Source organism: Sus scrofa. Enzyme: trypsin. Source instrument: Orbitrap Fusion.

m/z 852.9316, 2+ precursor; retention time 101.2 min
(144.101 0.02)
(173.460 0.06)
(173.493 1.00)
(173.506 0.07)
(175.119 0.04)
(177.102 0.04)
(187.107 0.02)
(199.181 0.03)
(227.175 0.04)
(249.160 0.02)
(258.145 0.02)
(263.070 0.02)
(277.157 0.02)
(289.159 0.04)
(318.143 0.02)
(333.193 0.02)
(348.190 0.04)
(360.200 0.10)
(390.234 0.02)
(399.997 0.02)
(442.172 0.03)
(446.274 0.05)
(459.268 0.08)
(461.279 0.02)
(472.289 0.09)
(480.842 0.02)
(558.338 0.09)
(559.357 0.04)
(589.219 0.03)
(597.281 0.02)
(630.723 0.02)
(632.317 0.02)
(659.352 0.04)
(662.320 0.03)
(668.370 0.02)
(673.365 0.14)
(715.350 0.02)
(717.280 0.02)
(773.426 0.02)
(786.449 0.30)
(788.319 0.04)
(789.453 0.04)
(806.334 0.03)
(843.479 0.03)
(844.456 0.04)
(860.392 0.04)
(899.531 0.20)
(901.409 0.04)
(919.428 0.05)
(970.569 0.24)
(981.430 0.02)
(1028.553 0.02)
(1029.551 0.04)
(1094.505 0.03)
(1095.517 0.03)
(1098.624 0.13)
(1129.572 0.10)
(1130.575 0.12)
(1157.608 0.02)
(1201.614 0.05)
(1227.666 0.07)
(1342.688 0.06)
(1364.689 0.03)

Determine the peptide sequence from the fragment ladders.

Neutral precursor mass: 1703.849 Da, from m/z 852.9316 at charge 2+.

Reading the y ions from the C-terminus, with water plus a proton (19.018) as the start:
y1 175.119: +156.101 = R
y2 289.159: +114.040 = N
y3 360.200: +71.041 = A
y4 459.268: +99.068 = V
y5 558.338: +99.070 = V
y6 673.365: +115.027 = D
y7 786.449: +113.084 = L/I
y8 899.531: +113.082 = L/I
y9 970.569: +71.038 = A
y10 1098.624: +128.055 = Q
y11 1227.666: +129.042 = E
y12 1342.688: +115.022 = D
Last y ion to whole peptide (MH+): 362.17 = an open gap

The b series goes from the N-terminus, and its starting value is a proton (1.007):
b 806.334: +805.327 = an open gap
b 919.428: +113.094 = L/I

These singly charged ions give only part of the sequence: (362.17 Da)DEQALLDVVANR. L = Leu or Ile.

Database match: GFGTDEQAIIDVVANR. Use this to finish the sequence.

GFGT accounts for the 362.17 gap (calc. 362.159).
Peptide mass: 1703.848 Da (calculated).

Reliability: firm
Fragment assignments: 175.119 = y1, 289.159 = y2, 360.200 = y3, 459.268 = y4, 558.338 = y5, 673.365 = y6, 786.449 = y7, 899.531 = y8, 970.569 = y9, 1098.624 = y10, 1227.666 = y11, 1342.688 = y12, 806.334 = b8, 919.428 = b9, 589.219 = b6-H2O, 717.280 = b7-H2O, 788.319 = b8-H2O, 901.409 = b9-H2O, 177.102 = a2, 199.181 = II-CO internal, 227.175 = II internal